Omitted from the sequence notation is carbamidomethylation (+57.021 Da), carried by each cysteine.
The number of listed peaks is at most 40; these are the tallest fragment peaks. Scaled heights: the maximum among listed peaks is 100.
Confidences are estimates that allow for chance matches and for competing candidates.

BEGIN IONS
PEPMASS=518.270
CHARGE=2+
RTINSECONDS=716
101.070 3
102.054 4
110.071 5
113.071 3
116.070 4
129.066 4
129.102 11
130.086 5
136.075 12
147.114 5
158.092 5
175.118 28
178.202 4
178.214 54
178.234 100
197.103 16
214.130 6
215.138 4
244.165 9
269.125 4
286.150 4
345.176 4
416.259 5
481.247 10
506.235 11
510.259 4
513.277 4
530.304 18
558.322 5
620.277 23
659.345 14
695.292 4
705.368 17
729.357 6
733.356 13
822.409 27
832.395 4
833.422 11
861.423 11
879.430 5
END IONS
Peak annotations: y(1) 175.118 | y(3) 416.259 | y(4) 530.304 | y(5) 659.345 | y(6) 822.409 | b(2) 214.130 | b(4) 506.235 | b(5) 620.277 | b(6) 733.356 | b(7) 861.423 | y(1)-NH3 158.092 | y(2)-NH3 286.150 | y(4)-NH3 513.277 | y(7)-NH3²⁺ 481.247 | b(2)-NH3 197.103 | a(6) 705.368 | a(7) 833.422 | Imm-Q 101.070 | Imm-E 102.054 | Imm-Y 136.075
Peptide matches:
  GRYENLQR | 0.99
Modified residues: none
Chemical formula: C43H70N16O14
Calculated mass: 1034.5257 Da
Cleavages seen: 6 of 7
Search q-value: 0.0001
Residues whose order the peaks leave open: G1-R2

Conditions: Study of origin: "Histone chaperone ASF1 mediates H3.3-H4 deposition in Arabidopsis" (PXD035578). Species sampled: Arabidopsis thaliana. Conditions of this sample: strain: Col-0; method: IP-MS, 140 min gradient, Orbitrap. The proteins had been digested by trypsin. Peptides were fragmented with HCD.